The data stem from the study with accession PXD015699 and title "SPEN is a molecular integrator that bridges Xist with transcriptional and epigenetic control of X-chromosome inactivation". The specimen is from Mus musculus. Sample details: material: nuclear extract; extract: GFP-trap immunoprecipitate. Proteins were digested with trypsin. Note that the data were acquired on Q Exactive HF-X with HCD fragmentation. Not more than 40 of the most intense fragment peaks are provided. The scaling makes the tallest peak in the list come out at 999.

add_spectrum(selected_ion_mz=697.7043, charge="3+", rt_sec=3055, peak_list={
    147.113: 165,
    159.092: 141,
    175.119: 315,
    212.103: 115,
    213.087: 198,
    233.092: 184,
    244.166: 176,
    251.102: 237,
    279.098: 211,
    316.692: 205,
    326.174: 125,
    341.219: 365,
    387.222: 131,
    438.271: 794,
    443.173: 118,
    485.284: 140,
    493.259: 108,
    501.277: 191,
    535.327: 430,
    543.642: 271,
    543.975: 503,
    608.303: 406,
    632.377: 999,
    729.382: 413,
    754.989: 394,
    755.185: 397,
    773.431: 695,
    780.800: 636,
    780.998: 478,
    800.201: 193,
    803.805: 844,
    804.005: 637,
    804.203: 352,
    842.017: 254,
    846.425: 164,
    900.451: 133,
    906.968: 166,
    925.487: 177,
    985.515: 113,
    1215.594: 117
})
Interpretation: RKYPLDPDTELMPPPPPK (99%)
Molecular formula: C96H151N23O27S; Monoisotopic mass: 2090.0870 Da; Mass error: +1.9 ppm; Share of listed intensity explained: 38%; Precursor neutral mass: 2090.091 Da
Fragment ions:
- 147.113: y1
- 244.166: y2
- 316.692: y6 2+
- 326.174: int. PLD
- 341.219: y3
- 387.222: b6 2+
- 438.271: y4
- 493.259: b8 2+
- 535.327: y5
- 608.303: b10 2+
- 632.377: y6
- 773.431: b6
- 985.515: b8
- 1215.594: b10